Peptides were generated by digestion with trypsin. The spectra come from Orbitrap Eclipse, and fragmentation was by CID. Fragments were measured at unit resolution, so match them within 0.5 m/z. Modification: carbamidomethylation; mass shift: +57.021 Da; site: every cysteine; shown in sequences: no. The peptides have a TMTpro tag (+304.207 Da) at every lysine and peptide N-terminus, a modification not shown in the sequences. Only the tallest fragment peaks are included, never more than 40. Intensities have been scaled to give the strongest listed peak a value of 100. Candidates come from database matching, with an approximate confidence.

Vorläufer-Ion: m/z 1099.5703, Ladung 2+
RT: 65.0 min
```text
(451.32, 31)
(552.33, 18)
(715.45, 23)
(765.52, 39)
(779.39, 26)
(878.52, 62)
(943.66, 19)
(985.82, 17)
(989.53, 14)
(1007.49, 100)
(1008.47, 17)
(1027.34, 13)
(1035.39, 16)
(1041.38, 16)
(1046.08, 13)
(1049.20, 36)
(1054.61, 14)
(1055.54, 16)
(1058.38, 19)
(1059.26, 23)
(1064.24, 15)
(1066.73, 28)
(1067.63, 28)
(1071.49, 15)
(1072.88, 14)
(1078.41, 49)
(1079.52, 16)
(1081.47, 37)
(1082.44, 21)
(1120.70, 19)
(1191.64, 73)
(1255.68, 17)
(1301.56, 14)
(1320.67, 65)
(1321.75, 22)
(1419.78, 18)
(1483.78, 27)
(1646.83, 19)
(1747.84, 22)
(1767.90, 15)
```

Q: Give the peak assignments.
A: y1 at 451.32 | y2 at 552.33 | y3 at 715.45 | y4 at 878.52 | y6 at 1120.70 | y7 at 1191.64 | y9 at 1419.78 | b4 at 779.39 | b7 at 1078.41 | b10 at 1483.78 | b11 at 1646.83 | b12 at 1747.84 | y10-H2O²⁺ at 765.52 | b6-H2O or y5-H2O at 989.53 | b6 or y5 at 1007.49 | y8 or b9 at 1320.67 | b7 M+1 at 1079.52

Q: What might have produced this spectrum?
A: GCEQVEAIEYYTK, 99%

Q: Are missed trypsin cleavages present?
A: None.

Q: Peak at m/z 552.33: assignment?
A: The signal at m/z 552.33 is annotated y2: the last 2 residues (TK), charge 1+.

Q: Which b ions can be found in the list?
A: b4, b7, b10, b11 and b12.

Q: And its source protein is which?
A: Mechanosensitive cation channel TMEM63B (TMEM63B, Q5T3F8), residues 326 to 338.